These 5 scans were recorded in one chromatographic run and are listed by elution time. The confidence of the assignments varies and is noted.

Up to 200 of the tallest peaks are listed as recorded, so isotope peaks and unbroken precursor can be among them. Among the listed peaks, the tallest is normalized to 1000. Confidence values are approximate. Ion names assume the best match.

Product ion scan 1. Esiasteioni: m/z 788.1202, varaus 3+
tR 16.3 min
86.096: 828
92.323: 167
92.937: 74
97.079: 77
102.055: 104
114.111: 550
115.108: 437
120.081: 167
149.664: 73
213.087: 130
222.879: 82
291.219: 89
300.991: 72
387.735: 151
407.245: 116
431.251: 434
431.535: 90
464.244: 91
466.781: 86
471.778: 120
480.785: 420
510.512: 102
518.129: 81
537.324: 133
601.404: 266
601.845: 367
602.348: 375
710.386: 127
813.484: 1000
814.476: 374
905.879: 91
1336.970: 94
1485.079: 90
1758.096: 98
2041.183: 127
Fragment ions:
mz,ion
601.40,y5
813.48,y7 +PD
407.25,y7 2+
387.74,b4 2+
431.25,b5 2+ +S
480.79,b6 2+ +V
537.32,b7 2+ +I
601.85,b8 2+ +E
471.78,b6-H2O 2+
710.39,b10-NH3 2+
213.09,int. PD
86.10,immonium L/I
102.06,immonium E
120.08,immonium F
114.11,reporter
115.11,reporter
602.35,b8 2+ M+1
Top candidate: [+144.1021]-EK[+144.1021]LDSVIEFSIPDSLLIR 90%
Molecular formula: C102[13C]6H180N24[15N]2O32 | Precursor mass error: -0.5 ppm | Matched intensity: 75% | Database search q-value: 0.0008

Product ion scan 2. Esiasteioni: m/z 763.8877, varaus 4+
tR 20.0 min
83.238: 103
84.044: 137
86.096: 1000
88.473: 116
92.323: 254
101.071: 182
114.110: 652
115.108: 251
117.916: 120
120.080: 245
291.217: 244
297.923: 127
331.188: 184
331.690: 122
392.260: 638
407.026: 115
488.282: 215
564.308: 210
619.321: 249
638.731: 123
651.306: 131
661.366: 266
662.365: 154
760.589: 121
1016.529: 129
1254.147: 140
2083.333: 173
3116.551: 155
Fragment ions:
mz,ion
291.22,y1 +K[+144.1021]
392.26,y2 +T
564.31,y4 +GD
661.37,y5 +P
331.19,y5 2+
488.28,b3 +[+144.1021]-TEL
619.32,b4 +M
84.04,immonium E-H2O
86.10,immonium L/I
101.07,immonium Q
120.08,immonium F
114.11,reporter
115.11,reporter
331.69,y5 2+ M+1
662.37,y5 M+1
Top candidate: [+144.1021]-TELMQASLDQSVTHLM[+15.9949]GLFEPGDTK[+144.1021] 80%; alternatively [+144.1021]-TELM[+15.9949]QASLDQSVTHLMGLFEPGDTK[+144.1021] 5%

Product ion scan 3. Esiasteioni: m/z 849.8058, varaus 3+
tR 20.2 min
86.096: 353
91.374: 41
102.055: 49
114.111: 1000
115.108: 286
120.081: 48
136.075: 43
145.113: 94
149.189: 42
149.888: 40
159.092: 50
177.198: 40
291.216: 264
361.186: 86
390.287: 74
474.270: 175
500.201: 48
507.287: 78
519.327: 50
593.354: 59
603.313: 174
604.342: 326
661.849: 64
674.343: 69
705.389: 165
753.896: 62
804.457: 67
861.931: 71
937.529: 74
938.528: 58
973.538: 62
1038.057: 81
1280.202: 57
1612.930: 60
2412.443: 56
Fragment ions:
mz,ion
291.22,y1 +K[+144.1021]
390.29,y2 +V
519.33,y3 +E
593.35,y9 2+
937.53,y15 2+
361.19,b2 +[+144.1021]-SE
474.27,b3 +L
603.31,b4 +E
674.34,b5 +A
86.10,immonium L/I
102.06,immonium E
120.08,immonium F
114.11,reporter
115.11,reporter
Top candidate: [+144.1021]-SELEAFEVALENVRPTVEVK[+144.1021] 90%
Molecular formula: C108[13C]6H187N27[15N]2O36 | Precursor mass error: +4.7 ppm | Matched intensity: 63% | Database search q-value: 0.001

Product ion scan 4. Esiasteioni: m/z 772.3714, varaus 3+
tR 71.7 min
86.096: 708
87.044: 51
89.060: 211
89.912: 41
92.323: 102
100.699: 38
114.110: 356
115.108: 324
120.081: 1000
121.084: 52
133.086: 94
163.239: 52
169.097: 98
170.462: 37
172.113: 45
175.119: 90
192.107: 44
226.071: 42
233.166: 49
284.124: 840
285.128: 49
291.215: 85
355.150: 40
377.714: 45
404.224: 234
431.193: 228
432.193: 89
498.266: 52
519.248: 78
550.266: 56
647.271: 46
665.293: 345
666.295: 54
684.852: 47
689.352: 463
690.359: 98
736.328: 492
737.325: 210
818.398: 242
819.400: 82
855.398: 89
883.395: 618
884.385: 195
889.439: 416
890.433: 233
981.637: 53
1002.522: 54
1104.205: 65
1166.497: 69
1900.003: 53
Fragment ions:
mz,ion
175.12,y1 +R
404.22,y3 +QT
519.25,y4 +D
689.35,y6 +GI
818.40,y7 +E
889.44,y8 +A
1002.52,y9 +I
550.27,b3 +[+144.1021]-EFE
665.29,b4 +D
736.33,b5 +A
883.40,b6 +F
1166.50,b9 +PAD
647.27,b4-H2O
855.40,a6
169.10,int. PA
284.12,int. PAD
431.19,int. DAFP
86.10,immonium L/I
120.08,immonium F
114.11,reporter
115.11,reporter
121.08,immonium F M+1
285.13,int. PAD M+1
432.19,int. DAFP M+1
666.30,b4 M+1
690.36,y6 M+1
737.33,b5 M+1
819.40,y7 M+1
Top candidate: [+144.1021]-EFEDAFPADFIAEGIDQTR 99%
Molecular formula: C101[13C]3H151N24[15N]O35 | Precursor mass error: +2.1 ppm | Matched intensity: 82% | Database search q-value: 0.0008

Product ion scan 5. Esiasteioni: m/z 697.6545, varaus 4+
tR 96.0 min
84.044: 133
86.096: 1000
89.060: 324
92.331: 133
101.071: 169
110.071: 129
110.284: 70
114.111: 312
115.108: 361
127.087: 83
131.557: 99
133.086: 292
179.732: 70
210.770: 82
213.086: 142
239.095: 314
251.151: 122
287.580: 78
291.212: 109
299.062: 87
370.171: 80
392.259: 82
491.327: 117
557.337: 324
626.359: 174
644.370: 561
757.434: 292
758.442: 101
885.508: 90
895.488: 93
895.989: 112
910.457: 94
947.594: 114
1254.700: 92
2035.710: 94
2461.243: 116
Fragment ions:
mz,ion
291.21,y1 +K[+144.1021]
392.26,y2 +T
491.33,y3 +V
895.49,y15 2+
557.34,b4
644.37,b5 +S
885.51,b7 +LQ
626.36,b5-H2O
213.09,int. PD
84.04,immonium E-H2O
86.10,immonium L/I
101.07,immonium Q
110.07,immonium H
114.11,reporter
115.11,reporter
895.99,y15 2+ M+1
Top candidate: [+144.1021]-ALLDSLQLGPDSLTVHLIHEVTK[+144.1021] 90%
Molecular formula: C120[13C]6H211N31[15N]2O37 | Precursor mass error: +3.7 ppm | Matched intensity: 59% | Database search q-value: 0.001

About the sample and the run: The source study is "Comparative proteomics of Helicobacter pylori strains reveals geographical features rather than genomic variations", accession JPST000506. Sample conditions: organism: Helicobacter pylori. Proteins were subjected to digestion with trypsin.